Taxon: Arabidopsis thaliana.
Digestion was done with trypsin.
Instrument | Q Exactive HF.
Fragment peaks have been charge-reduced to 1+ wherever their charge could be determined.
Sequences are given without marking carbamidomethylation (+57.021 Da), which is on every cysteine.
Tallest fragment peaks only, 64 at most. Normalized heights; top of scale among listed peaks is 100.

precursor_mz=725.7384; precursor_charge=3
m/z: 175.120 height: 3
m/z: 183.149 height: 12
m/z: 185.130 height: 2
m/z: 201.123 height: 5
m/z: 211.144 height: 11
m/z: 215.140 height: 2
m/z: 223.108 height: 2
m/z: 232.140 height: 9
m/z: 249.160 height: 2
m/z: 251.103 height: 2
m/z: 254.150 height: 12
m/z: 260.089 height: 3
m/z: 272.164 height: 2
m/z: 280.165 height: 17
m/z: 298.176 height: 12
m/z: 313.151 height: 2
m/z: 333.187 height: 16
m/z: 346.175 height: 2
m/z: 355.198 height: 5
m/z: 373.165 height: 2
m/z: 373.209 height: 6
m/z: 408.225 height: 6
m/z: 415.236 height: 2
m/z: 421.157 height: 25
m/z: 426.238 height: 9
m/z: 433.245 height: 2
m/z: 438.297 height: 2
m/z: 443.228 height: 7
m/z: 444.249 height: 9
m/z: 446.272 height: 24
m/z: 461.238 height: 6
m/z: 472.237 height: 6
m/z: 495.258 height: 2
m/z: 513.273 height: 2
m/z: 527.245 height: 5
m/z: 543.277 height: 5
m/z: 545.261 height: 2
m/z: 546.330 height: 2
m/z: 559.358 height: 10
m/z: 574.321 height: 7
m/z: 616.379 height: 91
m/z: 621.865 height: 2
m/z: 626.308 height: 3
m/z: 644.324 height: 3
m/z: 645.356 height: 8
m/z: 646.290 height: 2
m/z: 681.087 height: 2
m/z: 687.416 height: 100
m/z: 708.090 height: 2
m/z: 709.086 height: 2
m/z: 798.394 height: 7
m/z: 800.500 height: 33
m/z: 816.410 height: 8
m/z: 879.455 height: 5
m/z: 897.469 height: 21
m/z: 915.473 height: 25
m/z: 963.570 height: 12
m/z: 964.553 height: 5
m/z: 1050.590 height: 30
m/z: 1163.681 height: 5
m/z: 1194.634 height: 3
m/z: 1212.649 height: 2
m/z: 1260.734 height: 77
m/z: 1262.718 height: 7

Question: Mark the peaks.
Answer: 175.120 -> y1 | 232.140 -> y2 | 333.187 -> y3 | 446.272 -> y4 | 559.358 -> y5 | 616.379 -> y6 | 687.416 -> y7 | 800.500 -> y8 | 963.570 -> y9 | 1050.590 -> y10 | 1163.681 -> y11 | 1260.734 -> y12 | 272.164 -> b3 | 373.209 -> b4 | 444.249 -> b5 | 816.410 -> b9 | 915.473 -> b10 | 1212.649 -> b13 | 621.865 -> y12-H2O++ | 254.150 -> b3-H2O | 355.198 -> b4-H2O | 426.238 -> b5-H2O | 513.273 -> b6-H2O | 798.394 -> b9-H2O | 897.469 -> b10-H2O | 1194.634 -> b13-H2O | 183.149 -> int PL-CO | 185.130 -> int IA | 201.123 -> int LS | 211.144 -> int PL | 215.140 -> int TI | 223.108 -> int SY-CO | 251.103 -> int SY | 260.089 -> int SGD | 280.165 -> int PLS-H2O | 298.176 -> int PLS | 461.238 -> int PLSY | 574.321 -> int PLSYI

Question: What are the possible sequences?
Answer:
#1 GTITASGDLVPLSYIAGLLTGR (confident, 99%)

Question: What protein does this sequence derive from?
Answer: Phenylalanine ammonia-lyase 4 (PAL4, Q9SS45), residues 190 to 211 (shared; other genes: 6).